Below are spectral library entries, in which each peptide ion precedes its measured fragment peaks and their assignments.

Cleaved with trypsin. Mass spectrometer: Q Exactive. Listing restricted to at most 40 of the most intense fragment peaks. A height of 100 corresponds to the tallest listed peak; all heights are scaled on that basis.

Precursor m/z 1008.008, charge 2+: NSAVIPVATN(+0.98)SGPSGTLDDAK
129.103 | 3 [y1-H2O]
147.113 | 3 [y1]
169.134 | 9 [int PV-CO]
175.119 | 5
180.102 | 3
184.071 | 3 [b2-H2O]
185.056 | 3 [b2-NH3]
197.128 | 11 [int PV]
202.083 | 56 [b2]
218.149 | 3 [y2]
227.115 | 9
245.124 | 12 [a3]
255.109 | 14 [b3-H2O]
256.094 | 3 [b3-NH3]
258.145 | 4 [int SAV]
268.166 | 3 [int PVA]
273.120 | 100 [b3]
277.087 | 2
281.678 | 2
314.114 | 2
333.176 | 3 [y3]
344.195 | 3 [a4]
354.177 | 3 [b4-H2O]
372.189 | 49 [b4]
442.508 | 5
445.211 | 3
545.514 | 3
882.636 | 3
903.441 | 5 [y9]
960.466 | 5 [y10]
990.417 | 3
1047.491 | 11 [y11]
1263.550 | 4 [y13]
1264.587 | 4
1334.600 | 4 [y14]
1400.607 | 3
1433.661 | 3 [y15]
1530.755 | 20 [y16]
1531.727 | 25
2035.363 | 4
Chance of being right: 95%